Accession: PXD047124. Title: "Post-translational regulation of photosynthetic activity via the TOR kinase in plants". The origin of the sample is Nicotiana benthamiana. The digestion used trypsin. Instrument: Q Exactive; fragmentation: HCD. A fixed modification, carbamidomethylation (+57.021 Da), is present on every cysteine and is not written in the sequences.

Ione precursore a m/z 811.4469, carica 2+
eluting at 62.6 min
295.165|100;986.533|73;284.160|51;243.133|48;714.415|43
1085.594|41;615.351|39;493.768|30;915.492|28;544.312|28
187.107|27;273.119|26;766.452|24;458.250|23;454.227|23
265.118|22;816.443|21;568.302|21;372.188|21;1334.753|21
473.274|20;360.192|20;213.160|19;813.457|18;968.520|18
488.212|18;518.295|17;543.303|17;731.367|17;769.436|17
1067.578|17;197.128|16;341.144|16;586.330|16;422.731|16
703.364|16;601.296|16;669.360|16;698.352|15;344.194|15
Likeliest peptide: VGSGAPVYLAAVLEYL
How sure: very likely
Competing matches: none found
Elemental formula: C77H120N16O22 | Explained intensity: 46% | Cleavages seen: 7 of 15 | Residues the ladder does not order: V1-A5, P6-V7, L9-A10, L13-E14, Y15-L16
Assigned peaks:
int. GSGA	273.119
y2+	295.165
a5+	344.194
int. PVY	360.192
b5+	372.188
int. PVYL	473.274
int. PVYLA	544.312
b7+	568.302
int. PVYLAA	615.351
b8+	731.367
b10+	915.492
b11-H2O+	968.520
b11+	986.533
b12-H2O+	1067.578
b12+	1085.594